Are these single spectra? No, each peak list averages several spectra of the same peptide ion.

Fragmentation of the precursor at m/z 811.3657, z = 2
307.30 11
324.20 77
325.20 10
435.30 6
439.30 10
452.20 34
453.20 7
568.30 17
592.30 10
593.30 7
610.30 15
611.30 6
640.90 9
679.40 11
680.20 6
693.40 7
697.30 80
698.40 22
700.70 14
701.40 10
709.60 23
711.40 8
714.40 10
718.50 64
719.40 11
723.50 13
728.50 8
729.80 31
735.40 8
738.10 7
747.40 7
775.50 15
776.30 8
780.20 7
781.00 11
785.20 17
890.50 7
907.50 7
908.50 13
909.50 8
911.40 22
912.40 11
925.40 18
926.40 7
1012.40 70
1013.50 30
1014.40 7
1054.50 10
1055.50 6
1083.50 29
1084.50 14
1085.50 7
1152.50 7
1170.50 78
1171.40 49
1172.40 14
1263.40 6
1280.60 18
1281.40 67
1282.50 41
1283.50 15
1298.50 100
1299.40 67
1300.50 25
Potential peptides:
1. WHQSATVDEETYR, 99%
Modified residues: none
Cleavages seen: 9 of 12
Protein match: 2-oxoadipate dioxygenase/decarboxylase (ydcJ, P76097)
Annotated peaks: y3 +TYR at 439.30; y4 +E at 568.30; y5 +E at 697.30; y7 +VD at 911.40; y8 +T at 1012.40; y9 +A at 1083.50; y10 +S at 1170.50; y11 +Q at 1298.50; y12++ +H at 718.50; b2 +WH at 324.20; b3 +Q at 452.20; b5 +SA at 610.30; b6 +T at 711.40; b8 +VD at 925.40; b9 +E at 1054.50; y10-H2O at 1152.50; y11-H2O at 1280.60; y11-H2O++ at 640.90; b3-NH3 at 435.30; b5-H2O at 592.30; b6-H2O at 693.40; b8-H2O at 907.50; b3 M+1 at 453.20; b5 M+1 at 611.30; y5 M+1 at 698.40; y7 M+1 at 912.40; b8 M+1 at 926.40; y8 M+1 at 1013.50; b9 M+1 at 1055.50; y9 M+1 at 1084.50; y10 M+1 at 1171.40; y11 M+1 at 1299.40

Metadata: Material from Escherichia coli was analysed. Fragmentation used: CID. Fragments were measured at unit resolution, so match them within 0.5 m/z.